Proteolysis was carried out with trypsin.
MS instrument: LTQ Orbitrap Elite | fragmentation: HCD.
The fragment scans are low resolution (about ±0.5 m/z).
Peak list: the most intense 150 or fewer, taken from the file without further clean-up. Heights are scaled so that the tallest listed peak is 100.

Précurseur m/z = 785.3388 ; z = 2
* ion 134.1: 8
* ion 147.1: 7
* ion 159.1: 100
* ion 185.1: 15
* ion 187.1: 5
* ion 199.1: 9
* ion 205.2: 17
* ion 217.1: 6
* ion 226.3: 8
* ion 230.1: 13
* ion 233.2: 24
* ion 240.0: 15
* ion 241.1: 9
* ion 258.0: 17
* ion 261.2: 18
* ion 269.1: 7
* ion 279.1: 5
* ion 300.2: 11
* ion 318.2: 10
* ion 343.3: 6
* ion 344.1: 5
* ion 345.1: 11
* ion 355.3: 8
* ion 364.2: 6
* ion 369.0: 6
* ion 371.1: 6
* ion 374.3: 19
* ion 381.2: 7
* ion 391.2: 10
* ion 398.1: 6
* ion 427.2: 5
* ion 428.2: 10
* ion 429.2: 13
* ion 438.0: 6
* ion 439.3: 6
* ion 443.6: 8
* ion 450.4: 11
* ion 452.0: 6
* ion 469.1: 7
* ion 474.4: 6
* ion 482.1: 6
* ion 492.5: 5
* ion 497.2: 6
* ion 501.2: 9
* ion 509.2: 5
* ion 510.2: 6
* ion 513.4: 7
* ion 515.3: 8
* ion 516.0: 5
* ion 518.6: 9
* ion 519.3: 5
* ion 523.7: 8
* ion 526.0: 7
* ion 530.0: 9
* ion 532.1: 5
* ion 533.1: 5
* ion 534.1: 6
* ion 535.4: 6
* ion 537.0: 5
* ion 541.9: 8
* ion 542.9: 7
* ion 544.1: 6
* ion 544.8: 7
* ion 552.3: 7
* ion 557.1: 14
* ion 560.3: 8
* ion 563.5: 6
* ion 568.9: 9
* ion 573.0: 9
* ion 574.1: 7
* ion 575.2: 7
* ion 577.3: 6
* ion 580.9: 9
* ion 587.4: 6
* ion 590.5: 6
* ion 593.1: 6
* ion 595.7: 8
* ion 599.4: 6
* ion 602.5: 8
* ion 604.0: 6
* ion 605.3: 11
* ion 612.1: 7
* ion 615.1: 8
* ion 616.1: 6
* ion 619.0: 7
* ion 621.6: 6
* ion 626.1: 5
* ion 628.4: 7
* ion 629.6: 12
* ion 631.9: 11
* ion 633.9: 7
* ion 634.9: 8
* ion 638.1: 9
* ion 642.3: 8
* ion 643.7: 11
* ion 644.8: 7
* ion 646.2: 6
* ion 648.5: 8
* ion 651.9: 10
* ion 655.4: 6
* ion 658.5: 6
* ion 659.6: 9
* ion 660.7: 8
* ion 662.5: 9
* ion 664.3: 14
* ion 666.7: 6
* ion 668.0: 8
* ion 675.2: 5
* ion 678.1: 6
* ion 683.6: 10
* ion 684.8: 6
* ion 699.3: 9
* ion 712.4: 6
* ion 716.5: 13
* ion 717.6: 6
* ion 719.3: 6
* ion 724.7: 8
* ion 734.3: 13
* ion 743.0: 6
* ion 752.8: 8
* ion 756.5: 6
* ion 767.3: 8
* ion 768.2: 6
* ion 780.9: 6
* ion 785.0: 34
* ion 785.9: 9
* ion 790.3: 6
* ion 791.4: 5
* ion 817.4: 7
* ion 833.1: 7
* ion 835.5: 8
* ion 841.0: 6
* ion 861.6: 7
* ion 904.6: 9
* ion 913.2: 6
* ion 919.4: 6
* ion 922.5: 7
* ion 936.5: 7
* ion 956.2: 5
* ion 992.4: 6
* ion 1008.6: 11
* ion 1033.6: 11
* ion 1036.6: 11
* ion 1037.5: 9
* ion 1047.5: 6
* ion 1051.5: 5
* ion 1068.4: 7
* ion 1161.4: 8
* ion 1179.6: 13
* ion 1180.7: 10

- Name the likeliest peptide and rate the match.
  FIEQSETSEQWAD, almost certain

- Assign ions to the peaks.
  159.1 -> Imm-W | 233.2 -> a2+ | 261.2 -> b2+ | 205.2 -> y2+ | 1179.6 -> b10+ | 734.3 -> b6+ | 605.3 -> b5+ | 1180.7 -> b10+ iso1 | 391.2 -> y3+ | 501.2 -> b4-NH3+ or y4-H2O+ | 134.1 -> y1+ | 835.5 -> b7+ | 922.5 -> b8+ | 817.4 -> b7-H2O+ | 577.3 -> a5+ | 519.3 -> y4+ | 187.1 -> y2-H2O+ | 1051.5 -> b9+

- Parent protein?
  Rubrerythrin (Ccel_0902, B8I8P1, Ruminiclostridium cellulolyticum), residues 32 to 44.

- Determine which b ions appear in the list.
  b2, b5, b6, b7, b8, b9 and b10.